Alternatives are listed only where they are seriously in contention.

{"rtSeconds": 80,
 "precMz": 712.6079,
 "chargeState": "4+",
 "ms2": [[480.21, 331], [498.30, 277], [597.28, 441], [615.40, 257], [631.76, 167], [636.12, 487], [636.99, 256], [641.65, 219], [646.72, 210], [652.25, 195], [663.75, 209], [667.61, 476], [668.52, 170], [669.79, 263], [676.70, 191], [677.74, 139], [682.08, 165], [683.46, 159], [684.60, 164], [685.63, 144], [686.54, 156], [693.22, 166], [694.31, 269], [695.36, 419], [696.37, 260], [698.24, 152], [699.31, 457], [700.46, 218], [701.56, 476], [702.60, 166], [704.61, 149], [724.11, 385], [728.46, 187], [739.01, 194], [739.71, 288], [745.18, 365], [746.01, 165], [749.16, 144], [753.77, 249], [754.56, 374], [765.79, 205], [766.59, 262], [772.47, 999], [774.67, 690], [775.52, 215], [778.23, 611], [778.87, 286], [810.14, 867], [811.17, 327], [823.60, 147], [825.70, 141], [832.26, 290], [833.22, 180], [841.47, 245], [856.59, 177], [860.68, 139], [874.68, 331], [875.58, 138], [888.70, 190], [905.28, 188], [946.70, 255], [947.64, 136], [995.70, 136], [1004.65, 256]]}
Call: EGETVVLLDGSEATLNADTLVIADHHK - strong, 90%
Share of listed intensity explained: 32%; Bonds covered: 10 of 26; Neutral mass: 2846.402 Da; Residues the ladder does not order: E1-V5, G10-S11, N16-K27
Annotation: 597.28 (b6-H2O+), 615.40 (b6+ or b12++), 667.61 (y12++), 701.56 (b14++), 724.11 (y13++), 728.46 (b7+), 745.18 (y21+++), 774.67 (y14++), 778.23 (y22+++), 810.14 (y15++), 841.47 (b8+), 874.68 (y16++), 946.70 (y18++)

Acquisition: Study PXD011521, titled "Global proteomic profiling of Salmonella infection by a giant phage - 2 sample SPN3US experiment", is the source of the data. The study profiles the proteome of Salmonella enterica serovar Typhimurium cells infected with the giant phage SPN3US. It compares them with an uninfected culture at 20 minutes post infection. Each sample's gel lane was cut into six slices that were analysed separately. The digesting enzyme was trypsin. Spectra were acquired on LTQ Orbitrap Velos. MS2 resolution: low (0.5 m/z tolerance).